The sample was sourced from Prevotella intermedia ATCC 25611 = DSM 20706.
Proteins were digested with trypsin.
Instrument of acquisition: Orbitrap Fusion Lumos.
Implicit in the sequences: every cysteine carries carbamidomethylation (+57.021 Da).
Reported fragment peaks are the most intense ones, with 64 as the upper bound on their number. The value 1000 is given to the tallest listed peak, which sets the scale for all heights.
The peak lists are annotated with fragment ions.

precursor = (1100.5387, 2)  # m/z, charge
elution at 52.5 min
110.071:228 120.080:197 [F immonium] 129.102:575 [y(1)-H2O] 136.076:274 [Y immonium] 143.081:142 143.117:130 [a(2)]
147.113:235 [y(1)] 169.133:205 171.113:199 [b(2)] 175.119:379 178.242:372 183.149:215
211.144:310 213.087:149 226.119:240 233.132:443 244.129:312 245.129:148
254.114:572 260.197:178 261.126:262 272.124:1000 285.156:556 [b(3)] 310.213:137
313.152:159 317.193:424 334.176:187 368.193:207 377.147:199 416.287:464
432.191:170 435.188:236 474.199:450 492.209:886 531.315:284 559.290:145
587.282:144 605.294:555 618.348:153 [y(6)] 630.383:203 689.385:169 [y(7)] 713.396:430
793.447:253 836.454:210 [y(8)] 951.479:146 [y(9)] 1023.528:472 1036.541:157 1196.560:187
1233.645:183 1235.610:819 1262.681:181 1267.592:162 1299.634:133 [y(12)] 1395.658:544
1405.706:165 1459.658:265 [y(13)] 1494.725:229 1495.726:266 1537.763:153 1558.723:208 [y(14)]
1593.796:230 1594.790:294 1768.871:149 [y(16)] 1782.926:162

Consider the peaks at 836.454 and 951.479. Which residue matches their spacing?
The residue matching the gap of 115.025 is aspartate (D), residue mass 115.027.

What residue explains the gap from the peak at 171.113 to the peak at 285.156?
Observed 114.043, residue mass 114.043, matched to asparagine (N).

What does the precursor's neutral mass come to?
2199.063 Da, from (m/z − 1.00728) × 2.

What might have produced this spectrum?
GLNFPIVCANYDFAGTELAK
Confidence in the match: 98%
Alternative assignments: -

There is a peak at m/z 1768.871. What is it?
The annotation at m/z 1768.871 is y(16), which stands for the last 16 residues (PIVCANYDFAGTELAK), charge 1+.

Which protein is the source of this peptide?
Nucleotidase (PI172_1645, A0AAD1BJH9), residues 138 to 157; the same sequence is also encoded elsewhere (other genes: 7).

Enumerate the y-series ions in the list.
y1, y6, y7, y8, y9, y12, y13, y14 and y16.

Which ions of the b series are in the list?
b2 and b3.